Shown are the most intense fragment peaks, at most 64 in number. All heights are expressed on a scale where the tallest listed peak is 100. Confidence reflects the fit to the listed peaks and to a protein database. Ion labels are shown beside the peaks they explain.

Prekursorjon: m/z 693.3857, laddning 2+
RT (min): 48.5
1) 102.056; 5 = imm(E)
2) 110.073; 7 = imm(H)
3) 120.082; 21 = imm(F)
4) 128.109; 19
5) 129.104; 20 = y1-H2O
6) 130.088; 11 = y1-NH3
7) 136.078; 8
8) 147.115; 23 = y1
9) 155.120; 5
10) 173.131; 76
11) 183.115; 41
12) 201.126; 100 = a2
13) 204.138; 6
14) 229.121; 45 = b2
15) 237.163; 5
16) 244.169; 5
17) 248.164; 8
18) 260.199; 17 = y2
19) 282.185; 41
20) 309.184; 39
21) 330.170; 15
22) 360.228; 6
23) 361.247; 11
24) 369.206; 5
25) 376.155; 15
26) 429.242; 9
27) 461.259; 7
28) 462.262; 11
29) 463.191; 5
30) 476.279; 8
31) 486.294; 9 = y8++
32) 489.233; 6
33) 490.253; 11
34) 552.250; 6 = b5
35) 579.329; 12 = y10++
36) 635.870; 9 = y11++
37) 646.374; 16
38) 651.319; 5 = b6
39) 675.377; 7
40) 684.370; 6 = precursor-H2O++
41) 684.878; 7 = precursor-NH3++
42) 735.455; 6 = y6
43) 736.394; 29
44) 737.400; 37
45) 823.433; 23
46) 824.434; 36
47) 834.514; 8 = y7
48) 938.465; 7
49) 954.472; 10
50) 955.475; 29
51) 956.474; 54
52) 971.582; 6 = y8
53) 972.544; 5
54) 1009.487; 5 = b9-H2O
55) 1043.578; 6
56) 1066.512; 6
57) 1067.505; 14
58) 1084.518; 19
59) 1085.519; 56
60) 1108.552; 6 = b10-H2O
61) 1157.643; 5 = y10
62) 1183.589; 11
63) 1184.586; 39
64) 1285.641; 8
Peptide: DIGEHVQFTVLK - 0.99
Modifications: none
Elemental formula: C63H100N16O19
Calculated monoisotopic mass: 1384.7351 Da
Bond coverage: 7 of 11
Observed mass: 1384.757 Da
Residues the ladder does not order: G3-E4, Q7-V10
Probably mixed in: VTVEMSPYDLTK (2+, m/z 691.85): y2 248.164, y3 361.247, b4 429.242, y4 476.279, y6 736.394, y7 823.433, y8 954.472

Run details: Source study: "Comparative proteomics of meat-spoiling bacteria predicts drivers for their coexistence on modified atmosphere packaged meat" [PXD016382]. The sample: material: bacterial cells; medium: meat simulation medium; time: exponential growth phase. Protease used: trypsin. Acquisition details: instrument Q Exactive HF-X, fragmentation HCD.